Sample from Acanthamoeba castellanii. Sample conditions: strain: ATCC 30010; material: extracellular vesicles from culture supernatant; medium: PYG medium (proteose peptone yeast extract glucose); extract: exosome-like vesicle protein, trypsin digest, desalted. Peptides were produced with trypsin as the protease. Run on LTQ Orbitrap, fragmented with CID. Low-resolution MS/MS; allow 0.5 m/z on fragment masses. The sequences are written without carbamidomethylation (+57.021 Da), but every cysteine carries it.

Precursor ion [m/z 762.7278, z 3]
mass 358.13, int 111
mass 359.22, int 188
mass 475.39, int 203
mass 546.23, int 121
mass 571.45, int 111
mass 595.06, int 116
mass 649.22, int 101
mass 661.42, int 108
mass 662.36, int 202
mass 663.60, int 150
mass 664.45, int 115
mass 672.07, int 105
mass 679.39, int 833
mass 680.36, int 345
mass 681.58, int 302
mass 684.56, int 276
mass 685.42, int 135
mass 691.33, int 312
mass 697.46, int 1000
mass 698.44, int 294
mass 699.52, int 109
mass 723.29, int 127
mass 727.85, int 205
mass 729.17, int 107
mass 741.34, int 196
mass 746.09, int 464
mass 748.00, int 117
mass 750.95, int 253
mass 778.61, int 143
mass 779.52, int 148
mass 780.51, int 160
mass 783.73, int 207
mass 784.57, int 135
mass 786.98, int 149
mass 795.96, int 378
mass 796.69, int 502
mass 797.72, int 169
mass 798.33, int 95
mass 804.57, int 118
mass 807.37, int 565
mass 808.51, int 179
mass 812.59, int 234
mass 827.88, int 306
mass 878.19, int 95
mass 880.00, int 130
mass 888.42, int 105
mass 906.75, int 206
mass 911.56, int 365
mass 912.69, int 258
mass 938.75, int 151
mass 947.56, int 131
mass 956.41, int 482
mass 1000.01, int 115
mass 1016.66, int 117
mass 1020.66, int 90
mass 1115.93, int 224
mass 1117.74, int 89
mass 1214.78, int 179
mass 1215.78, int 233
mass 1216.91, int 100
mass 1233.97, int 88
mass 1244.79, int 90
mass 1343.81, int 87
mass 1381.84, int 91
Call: NSSPVLVVPTESGLVQGFVQND (very likely)
Modified residues: none; Calculated mass: 2285.1539 Da; Error: +3.3 ppm; Explained intensity: 46%; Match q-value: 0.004; Organism: Acanthamoeba castellanii; Specificity: one end was not made by the enzyme; Stretches of unproven order: N1-V7, P9-L14, G17-F18, Q20-D22
Identified fragments:
358.13	y_3-H2O or a_4
359.22	y_3-NH3
475.39	y_4
661.42	y_6-H2O
662.36	y_6-NH3
679.39	y_6
680.36	y_6 isotope
691.33	b_14++
697.46	b_7
698.44	b_7 isotope
778.61	b_8-H2O
779.52	b_8-NH3
796.69	b_8
797.72	b_8 isotope
804.57	b_16++
807.37	y_7
808.51	y_7 isotope
888.42	y_8-H2O
906.75	b_18++ or y_8
956.41	b_19++